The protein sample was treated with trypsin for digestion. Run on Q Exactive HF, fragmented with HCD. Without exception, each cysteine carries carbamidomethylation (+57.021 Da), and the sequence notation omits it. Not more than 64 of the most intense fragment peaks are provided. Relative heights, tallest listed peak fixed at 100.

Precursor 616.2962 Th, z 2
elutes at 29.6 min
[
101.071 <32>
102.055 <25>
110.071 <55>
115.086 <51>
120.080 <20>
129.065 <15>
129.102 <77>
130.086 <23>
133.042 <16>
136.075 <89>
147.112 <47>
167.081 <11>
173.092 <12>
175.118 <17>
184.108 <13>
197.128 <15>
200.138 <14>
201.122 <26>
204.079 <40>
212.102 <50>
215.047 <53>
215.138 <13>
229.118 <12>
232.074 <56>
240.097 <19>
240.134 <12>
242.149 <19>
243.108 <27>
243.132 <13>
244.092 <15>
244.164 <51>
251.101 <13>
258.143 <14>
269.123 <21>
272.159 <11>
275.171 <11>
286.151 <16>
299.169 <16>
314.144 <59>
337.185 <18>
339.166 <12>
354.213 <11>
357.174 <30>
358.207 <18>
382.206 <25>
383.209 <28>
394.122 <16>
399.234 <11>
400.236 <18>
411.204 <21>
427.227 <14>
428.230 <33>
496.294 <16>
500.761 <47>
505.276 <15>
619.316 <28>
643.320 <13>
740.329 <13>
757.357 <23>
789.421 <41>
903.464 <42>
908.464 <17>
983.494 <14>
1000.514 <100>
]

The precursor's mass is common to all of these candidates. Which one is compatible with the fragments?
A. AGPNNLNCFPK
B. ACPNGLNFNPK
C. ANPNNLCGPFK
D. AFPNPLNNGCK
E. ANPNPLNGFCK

B

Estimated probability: 99%
Peak assignments:
imm. F: 120.080
y(1)-H2O: 129.102
y(1)-NH3: 130.086
imm. C(cam): 133.042
y(1): 147.112
a(2): 204.079
b(2): 232.074
y(2): 244.164
internal-PNG: 269.123
y(3): 358.207
internal-PNGL: 382.206
y(9)++: 500.761
y(4): 505.276
y(5): 619.316
internal-PNGLNF: 643.320
y(7): 789.421
y(8): 903.464
y(9)-NH3: 983.494
y(9): 1000.514